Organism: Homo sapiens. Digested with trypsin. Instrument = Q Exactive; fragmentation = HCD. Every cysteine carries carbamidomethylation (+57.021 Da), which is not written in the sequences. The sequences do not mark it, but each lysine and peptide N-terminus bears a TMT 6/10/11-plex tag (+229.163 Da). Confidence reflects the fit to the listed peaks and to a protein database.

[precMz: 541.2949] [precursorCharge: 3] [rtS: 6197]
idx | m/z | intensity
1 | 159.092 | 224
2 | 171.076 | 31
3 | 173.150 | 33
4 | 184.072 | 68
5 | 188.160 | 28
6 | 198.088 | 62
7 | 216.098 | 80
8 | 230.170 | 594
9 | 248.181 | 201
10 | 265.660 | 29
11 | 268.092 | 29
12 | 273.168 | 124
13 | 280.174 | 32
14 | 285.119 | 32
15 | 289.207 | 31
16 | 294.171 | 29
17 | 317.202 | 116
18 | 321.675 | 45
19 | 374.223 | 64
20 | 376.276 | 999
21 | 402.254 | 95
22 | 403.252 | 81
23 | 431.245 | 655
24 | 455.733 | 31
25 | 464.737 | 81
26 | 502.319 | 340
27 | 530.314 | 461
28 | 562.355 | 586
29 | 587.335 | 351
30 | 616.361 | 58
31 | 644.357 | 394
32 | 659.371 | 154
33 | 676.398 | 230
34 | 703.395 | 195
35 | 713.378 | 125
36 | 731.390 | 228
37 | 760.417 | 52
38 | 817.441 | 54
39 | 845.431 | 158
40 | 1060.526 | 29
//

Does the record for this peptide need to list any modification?
No, none to report.

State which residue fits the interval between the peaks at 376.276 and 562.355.
The residue matching the gap of 186.079 is tryptophan (W), residue mass 186.079.

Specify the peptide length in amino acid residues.
12 residues.

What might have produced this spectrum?
SGGVGGSNTNWK
How sure: 99%

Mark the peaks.
159.092 is imm. W; 198.088 is int(NT-H2O); 216.098 is int(NT); 230.170 is tag ion; 273.168 is y2-NH3++; 289.207 is a1; 317.202 is b1; 374.223 is b2; 376.276 is y1; 403.252 is a3; 431.245 is b3; 502.319 is a4; 530.314 is b4; 562.355 is y2; 587.335 is b5; 616.361 is a6; 644.357 is b6; 659.371 is y3-NH3; 676.398 is y3; 703.395 is a7; 713.378 is b7-H2O; 731.390 is b7; 760.417 is y4-NH3; 817.441 is a8; 845.431 is b8; 1060.526 is b10

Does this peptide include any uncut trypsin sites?
No site was missed.

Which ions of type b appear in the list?
b1, b2, b3, b4, b5, b6, b7, b8 and b10.